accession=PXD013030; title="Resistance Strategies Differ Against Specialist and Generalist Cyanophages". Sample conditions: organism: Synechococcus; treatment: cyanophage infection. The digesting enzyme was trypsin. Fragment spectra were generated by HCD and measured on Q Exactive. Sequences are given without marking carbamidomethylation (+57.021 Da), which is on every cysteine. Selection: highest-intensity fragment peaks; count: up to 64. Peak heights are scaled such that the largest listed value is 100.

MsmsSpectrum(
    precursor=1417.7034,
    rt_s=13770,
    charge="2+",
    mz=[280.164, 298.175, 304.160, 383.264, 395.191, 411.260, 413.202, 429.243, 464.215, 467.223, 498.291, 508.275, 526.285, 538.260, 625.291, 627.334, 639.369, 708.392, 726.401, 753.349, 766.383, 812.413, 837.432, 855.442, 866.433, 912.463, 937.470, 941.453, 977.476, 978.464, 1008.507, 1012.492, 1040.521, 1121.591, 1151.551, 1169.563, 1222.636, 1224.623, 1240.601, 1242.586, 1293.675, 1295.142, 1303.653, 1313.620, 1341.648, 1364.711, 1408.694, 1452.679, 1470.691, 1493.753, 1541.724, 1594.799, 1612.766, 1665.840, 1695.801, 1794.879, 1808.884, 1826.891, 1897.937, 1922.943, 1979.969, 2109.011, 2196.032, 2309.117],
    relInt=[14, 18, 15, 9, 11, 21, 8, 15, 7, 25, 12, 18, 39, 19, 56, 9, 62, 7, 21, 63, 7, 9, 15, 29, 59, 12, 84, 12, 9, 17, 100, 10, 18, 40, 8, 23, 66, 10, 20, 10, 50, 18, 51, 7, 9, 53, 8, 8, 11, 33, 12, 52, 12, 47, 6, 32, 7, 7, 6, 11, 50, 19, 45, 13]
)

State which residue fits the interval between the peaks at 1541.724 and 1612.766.
With a residue mass of 71.037, alanine (A) matches the gap of 71.042.

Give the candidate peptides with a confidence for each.
  LDPSLLSEGQEATEAATLAALQSAYER (confident)

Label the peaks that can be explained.
1008.507 y9; 937.470 y8; 1222.636 y11; 753.349 y6; 639.369 b6; 866.433 y7; 625.291 y5; 1364.711 y13; 1594.799 y15; 1303.653 y25++; 1293.675 y12; 1979.969 y19; 1665.840 y16; 2196.032 y21; 1121.591 y10; 526.285 b5; 1493.753 y14; 1794.879 y17; 855.442 b8; 467.223 y3; 1169.563 b11; 411.260 PSLL internal; 726.401 b7; 1240.601 b12; 538.260 y4; 2109.011 y20; 1040.521 b10; 1295.142 y25-NH3++; 508.275 b5-H2O; 298.175 a3; 837.432 b8-H2O; 304.160 y2; 2309.117 y22; 1612.766 b16; 1541.724 b15; 498.291 a5; 912.463 b9; 1922.943 y18; 395.191 b4-H2O; 1470.691 b14; 1341.648 b13; 627.334 PSLLSE internal; 413.202 b4; 1151.551 b11-H2O; 1408.694 precursor-H2O++; 1452.679 b14-H2O; 1826.891 b18; 1808.884 b18-H2O; 708.392 b7-H2O; 1695.801 b17-H2O; 1897.937 b19

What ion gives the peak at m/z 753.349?
The peak at m/z 753.349 belongs to y6, i.e. the last 6 residues (QSAYER), charge 1+.

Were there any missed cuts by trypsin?
Missed cleavages: none.

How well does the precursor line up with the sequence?
theoretical_mz=1417.7063; error=-2.1 ppm.